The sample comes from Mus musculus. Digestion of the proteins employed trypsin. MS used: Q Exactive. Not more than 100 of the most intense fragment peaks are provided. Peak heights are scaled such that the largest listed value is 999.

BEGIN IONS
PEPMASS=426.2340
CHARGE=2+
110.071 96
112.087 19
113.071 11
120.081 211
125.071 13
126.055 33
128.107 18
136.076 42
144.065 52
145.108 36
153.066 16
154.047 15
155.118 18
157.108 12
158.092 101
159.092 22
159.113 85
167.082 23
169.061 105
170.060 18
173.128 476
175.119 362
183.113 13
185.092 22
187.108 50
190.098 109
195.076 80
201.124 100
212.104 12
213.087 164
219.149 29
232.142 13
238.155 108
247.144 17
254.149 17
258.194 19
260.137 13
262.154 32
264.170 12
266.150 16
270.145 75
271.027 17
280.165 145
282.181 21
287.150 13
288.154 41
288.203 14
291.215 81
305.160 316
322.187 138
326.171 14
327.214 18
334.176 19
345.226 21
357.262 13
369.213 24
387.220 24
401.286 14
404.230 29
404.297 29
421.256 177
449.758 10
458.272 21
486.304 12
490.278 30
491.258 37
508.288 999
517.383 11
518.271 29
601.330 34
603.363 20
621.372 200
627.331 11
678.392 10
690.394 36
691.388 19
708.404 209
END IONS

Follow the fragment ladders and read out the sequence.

Given a precursor m/z of 426.2340 and a charge of 2+, the neutral mass equals 850.453 Da.

For the y series, read from the C-terminus and start from water plus a proton (19.018):
y1 175.119: +156.101 = R
y2 322.187: +147.068 = F
y3 421.256: +99.069 = V
y4 508.288: +87.032 = S
y5 621.372: +113.084 = L/I
y6 708.404: +87.032 = S
Final y -> MH+: 143.06 = T with the terminal +42.01

Peptide: [Acetyl]-TSLSVFR | calculated mass: 850.455 Da. Note that the steps do not separate L from I.

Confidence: secure
Ion assignments: 112.087 = immonium R-NH3; 120.081 = immonium F; 144.065 = b1; 157.108 = y1-H2O; 158.092 = y1-NH3; 159.113 = int(SV-CO); 173.128 = int(SL-CO); 175.119 = y1; 183.113 = int(SL-H2O); 187.108 = int(SV); 201.124 = int(SL); 213.087 = b2-H2O; 219.149 = int(VF-CO); 247.144 = int(VF); 270.145 = int(SLS-H2O); 288.154 = int(SLS); 305.160 = y2-NH3; 322.187 = y2; 326.171 = b3-H2O; 334.176 = int(SVF); 404.230 = y3-NH3; 421.256 = y3; 490.278 = y4-H2O; 491.258 = y4-NH3; 508.288 = y4; 603.363 = y5-H2O; 621.372 = y5; 690.394 = y6-H2O; 708.404 = y6